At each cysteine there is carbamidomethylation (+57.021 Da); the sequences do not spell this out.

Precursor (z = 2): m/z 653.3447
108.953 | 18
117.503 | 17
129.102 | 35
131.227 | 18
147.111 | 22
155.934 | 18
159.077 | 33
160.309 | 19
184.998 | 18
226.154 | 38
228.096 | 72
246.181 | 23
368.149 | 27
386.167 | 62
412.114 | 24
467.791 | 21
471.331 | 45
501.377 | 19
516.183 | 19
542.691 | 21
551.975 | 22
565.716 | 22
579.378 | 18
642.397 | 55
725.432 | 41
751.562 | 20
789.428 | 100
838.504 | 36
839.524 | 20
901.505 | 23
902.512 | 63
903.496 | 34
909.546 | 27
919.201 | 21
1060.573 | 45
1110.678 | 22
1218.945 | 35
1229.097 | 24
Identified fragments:
147.111  y1 +K
246.181  y2 +V
471.331  y4 +PK
642.397  y6 +GN
789.428  y7 +M[Oxidation]
902.512  y8 +I
1060.573  y10 +SA
129.102  y1-18
725.432  y7-64
909.546  y9-64
228.096  b3-18
386.167  b5-18
159.077  internal SA
226.154  internal PK
Peptide call: SSASAIM[Oxidation]GNPKVK (confidence 99%)
Modifications: oxidation on M7
Explained intensity: 55%
Cleavages seen: 7 of 12
Neutral mass: 1304.675 Da
Residues whose order the peaks leave open: S1-A3, S4-A5, G8-N9, P10-K11

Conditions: Biological source: Homo sapiens. Fragmentation = HCD.